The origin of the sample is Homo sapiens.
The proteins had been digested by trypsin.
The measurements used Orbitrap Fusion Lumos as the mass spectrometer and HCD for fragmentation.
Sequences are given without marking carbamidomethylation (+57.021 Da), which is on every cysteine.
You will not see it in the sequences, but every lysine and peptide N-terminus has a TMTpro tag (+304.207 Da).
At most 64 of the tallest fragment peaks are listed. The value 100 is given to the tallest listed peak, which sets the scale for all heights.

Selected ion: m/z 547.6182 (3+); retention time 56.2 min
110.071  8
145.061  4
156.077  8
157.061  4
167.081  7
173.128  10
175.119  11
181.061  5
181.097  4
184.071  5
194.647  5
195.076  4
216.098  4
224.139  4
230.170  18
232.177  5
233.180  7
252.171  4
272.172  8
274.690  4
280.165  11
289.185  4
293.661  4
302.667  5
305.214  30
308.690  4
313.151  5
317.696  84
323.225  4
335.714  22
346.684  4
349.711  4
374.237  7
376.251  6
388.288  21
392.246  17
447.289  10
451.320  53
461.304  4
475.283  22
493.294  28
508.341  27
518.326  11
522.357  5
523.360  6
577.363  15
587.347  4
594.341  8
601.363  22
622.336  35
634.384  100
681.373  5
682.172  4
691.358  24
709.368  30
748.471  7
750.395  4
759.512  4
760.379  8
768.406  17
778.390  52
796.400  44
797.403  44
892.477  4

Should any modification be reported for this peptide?
Yes, the peptide is modified: phosphorylation on S8.

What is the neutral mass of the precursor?
M = (m/z − 1.00728) × 3 = 1639.833 Da.

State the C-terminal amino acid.
That is lysine (K).

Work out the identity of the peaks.
y1+ 451.320, y2+ 508.341, b1+ 392.246, b2+ 493.294, b3+ 622.336, b4+ 709.368, b5+ 796.400, y3-H3PO4+ 577.363, y3-H3PO4++ 289.185, y4-H3PO4+ 634.384, y4-H3PO4++ 317.696, y5-H3PO4++ 374.237, b2-H2O+ 475.283, b4-H2O+ 691.358, b5-H2O+ 778.390, a3+ 594.341, a4+ 681.373, a5+ 768.406, whole tag 305.214, b5+ isotope 797.403

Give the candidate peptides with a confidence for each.
1) STESSIGS(+79.97)GK - 0.99

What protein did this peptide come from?
Adhesion G protein-coupled receptor L3 (ADGRL3, Q9HAR2), residues 1125 to 1134.